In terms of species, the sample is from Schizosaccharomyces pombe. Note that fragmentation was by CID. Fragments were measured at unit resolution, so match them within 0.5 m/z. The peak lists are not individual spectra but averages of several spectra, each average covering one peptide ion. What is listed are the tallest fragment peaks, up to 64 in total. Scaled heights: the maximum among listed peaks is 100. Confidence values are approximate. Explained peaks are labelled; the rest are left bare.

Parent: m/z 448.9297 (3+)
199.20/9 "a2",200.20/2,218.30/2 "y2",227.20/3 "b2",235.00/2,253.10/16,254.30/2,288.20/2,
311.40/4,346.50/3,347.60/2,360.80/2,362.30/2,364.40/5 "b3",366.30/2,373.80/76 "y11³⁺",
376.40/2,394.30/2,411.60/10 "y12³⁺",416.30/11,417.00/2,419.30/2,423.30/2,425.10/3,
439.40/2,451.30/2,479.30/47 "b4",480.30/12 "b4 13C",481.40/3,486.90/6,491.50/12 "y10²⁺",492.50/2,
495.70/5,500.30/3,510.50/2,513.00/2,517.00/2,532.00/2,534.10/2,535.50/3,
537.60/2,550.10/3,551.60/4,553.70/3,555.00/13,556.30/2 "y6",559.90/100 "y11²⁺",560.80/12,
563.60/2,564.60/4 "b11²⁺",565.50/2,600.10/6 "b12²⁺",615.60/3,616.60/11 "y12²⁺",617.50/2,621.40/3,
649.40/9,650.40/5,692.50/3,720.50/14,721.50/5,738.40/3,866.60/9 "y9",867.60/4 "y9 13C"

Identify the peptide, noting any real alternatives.
IIHDPGRGAPLAK - 99%

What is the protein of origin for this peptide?
Large ribosomal subunit protein uL2C (rpl803, P0CT72), residues 47 to 59; number of other genes with the same peptide: 2.

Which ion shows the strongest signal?
Identity of m/z 559.90: y11²⁺ - the last 11 residues (HDPGRGAPLAK), charge 2+.

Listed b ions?
b2, b3, b4, b11 and b12.

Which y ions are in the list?
y2, y6, y9, y10, y11 and y12.